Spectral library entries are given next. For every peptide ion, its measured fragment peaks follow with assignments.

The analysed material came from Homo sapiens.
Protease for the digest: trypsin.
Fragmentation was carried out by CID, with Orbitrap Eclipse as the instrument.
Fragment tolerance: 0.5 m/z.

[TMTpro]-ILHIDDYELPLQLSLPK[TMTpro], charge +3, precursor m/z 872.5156
1025.81, 9999 "b15-H2O^2+"
548.39, 5991 "y2"
934.77, 3127 "b13^2+"
1034.78, 2247 "b15^2+"
1026.58, 1927
978.26, 1615 "b14^2+"
969.30, 1550 "b14-H2O^2+"
709.04, 1384 "b9^2+"
549.37, 1272 "y2 iso1"
748.48, 1119 "y4"
935.57, 954
1416.77, 773 "b9"
652.51, 680 "b8^2+"
661.46, 673 "y3"
451.30, 644 "y1"
1035.66, 604
948.02, 561
1176.72, 514
1417.79, 475 "b9 iso1"
664.40, 450
970.16, 449
1027.40, 448
814.20, 426
979.10, 416
1063.57, 410
600.53, 409 "y8^2+"
878.32, 407
766.60, 407
1020.64, 377
1199.75, 356 "y8"
854.73, 349
749.45, 342 "y4 iso1"
757.65, 330
595.32, 323
547.37, 299
834.42, 299
936.76, 293
1200.72, 283 "y8 iso1"
846.74, 275
822.63, 270
1091.75, 270
1013.73, 270
835.33, 263
831.61, 256
1145.55, 254
1080.72, 242
550.41, 242
836.48, 238
991.80, 237
861.57, 237 "y5"
681.43, 235
587.99, 233
763.41, 229
662.51, 221 "y3 iso1"
1177.65, 220
817.69, 213
634.43, 212
1083.03, 211
844.65, 207
653.48, 204
1011.55, 204 "b6"
568.34, 202
1064.60, 201
759.48, 198
Estimated probability: 0.99

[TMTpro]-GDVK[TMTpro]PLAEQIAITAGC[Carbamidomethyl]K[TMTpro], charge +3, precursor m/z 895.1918
867.49, 9999
866.20, 7641 "b11^2+"
748.44, 7499
830.64, 5707 "b10^2+"
922.80, 5400 "b12^2+"
840.50, 4958 "y5"
668.37, 4755 "y3"
953.52, 4655 "y6"
981.95, 4277
999.80, 4155 "b14-H2O^2+"
774.12, 3947 "b9^2+"
1264.90, 3249
964.26, 2981 "b13-H2O^2+"
973.25, 2942 "b13^2+"
747.45, 2527
1008.78, 2356 "b14^2+ or b4"
739.41, 2300 "y4"
1262.88, 2229
709.99, 2082 "b8^2+"
925.08, 2047
873.74, 2043
859.09, 2033
865.12, 1942
1261.96, 1831
877.51, 1828
1265.75, 1771
1024.54, 1651 "y7"
841.47, 1625 "y5 iso1"
451.30, 1615 "y1"
954.42, 1548 "y6 iso1"
548.36, 1476 "a3"
635.38, 1476
868.67, 1423
871.59, 1367
782.54, 1351
1037.27, 1319 "b15^2+"
1000.83, 1295
862.59, 1282
816.73, 1224
831.50, 1172
1117.29, 1166 "b16^2+"
1263.92, 1152
634.36, 1147
983.01, 1039
1025.55, 1027 "y7 iso1"
645.72, 952
1360.73, 943
1079.86, 927
611.34, 911 "y2"
860.37, 886
1009.88, 874
923.70, 873
965.28, 870
669.35, 821 "y3 iso1"
781.51, 810
851.49, 798
1118.32, 790
504.90, 784 "b4^2+"
836.77, 776
808.57, 772
879.35, 760
430.16, 755
874.83, 751
724.57, 748 "y11-H2O^2+"
Estimated probability: 0.99

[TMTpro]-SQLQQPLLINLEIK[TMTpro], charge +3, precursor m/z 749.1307
777.22, 9999 "b11^2+"
451.32, 7675 "y1"
898.26, 6816 "b13^2+"
841.66, 5620 "b12^2+"
663.58, 5527 "b9^2+"
564.40, 4377 "y2"
607.03, 3818 "b8^2+"
889.54, 3210 "b5"
693.45, 3000 "y3"
833.07, 2313
778.15, 1634
920.58, 1442 "y5"
550.45, 1350 "b7^2+"
452.32, 1318 "y1 iso1"
1325.84, 1307 "b9"
565.39, 1239 "y2 iso1"
842.60, 1216
899.04, 1130
890.61, 1121 "b5 iso1"
705.57, 1074
921.55, 1019 "y5 iso1"
801.68, 996
694.47, 992 "y3 iso1"
1326.82, 969 "b9 iso1"
720.63, 959 "b10^2+"
678.84, 855 "y9^2+"
667.73, 854
664.46, 826
1212.70, 816 "b8"
806.49, 787 "y4"
1033.64, 752 "y6"
825.25, 741
721.56, 718
761.54, 692 "b4"
737.99, 672
470.22, 637
793.51, 628
675.54, 598 "y3-H2O"
695.56, 594
840.21, 567
762.43, 558
794.58, 554
731.36, 537
1099.61, 527 "b7"
1213.72, 523 "b8 iso1"
644.27, 514
848.85, 502
566.36, 474
583.35, 469
732.28, 469
700.79, 454
906.66, 439
737.22, 427
551.34, 425
633.40, 424 "b3"
679.68, 419
802.58, 403
727.69, 391
665.28, 379
651.53, 373
876.36, 370
717.48, 370
899.69, 368
895.25, 365
Estimated probability: 0.99

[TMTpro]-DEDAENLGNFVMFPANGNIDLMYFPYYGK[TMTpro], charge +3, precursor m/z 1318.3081
1084.34, 9999 "y16^2+"
931.55, 8891 "y5"
1787.82, 7104 "b13 iso1"
1157.89, 6806 "y17^2+"
1786.84, 6420 "b13"
1078.61, 4526 "y6"
1085.14, 4360
932.56, 4172 "y5 iso1"
1639.78, 3945 "b12"
1223.44, 3930 "y18^2+"
1640.77, 3706 "b12 iso1"
1158.73, 3320
1788.80, 3293
1508.69, 3159 "b11"
1509.70, 2802 "b11 iso1"
1079.57, 2683 "y6 iso1"
1242.63, 2030
1241.66, 1974 "y7"
1641.79, 1963
705.58, 1860 "b10^2+"
1224.10, 1835
1091.51, 1710 "b7"
1272.96, 1708 "y19^2+"
1177.39, 1581 "b19^2+"
1432.31, 1402
1236.58, 1399
1438.76, 1306
1409.64, 1283 "b10"
1372.70, 1218 "y8"
1511.98, 1216 "b24^2+"
1237.55, 1207
755.06, 1189 "b11^2+"
1510.66, 1178
1789.84, 1127
933.50, 1124
1178.23, 1007
1410.63, 1000 "b10 iso1"
1273.85, 974
1092.51, 958 "b7 iso1"
508.33, 934 "y2"
1075.75, 915
1373.70, 896 "y8 iso1"
1149.61, 820
1080.60, 804
1503.89, 799
1600.78, 789 "y10"
1089.50, 775
1262.54, 762 "b9"
1601.80, 751 "y10 iso1"
1430.20, 714
1090.50, 694
1073.53, 663 "b7-H2O"
1148.78, 651
1263.53, 644 "b9 iso1"
978.40, 617 "b6"
1000.45, 577 "y14^2+"
1489.07, 572
1512.65, 567
1356.94, 525 "b22^2+"
671.44, 523 "y3"
1072.48, 498
1769.86, 498 "b13-NH3"
1251.19, 495
1243.69, 494
Estimated probability: 0.99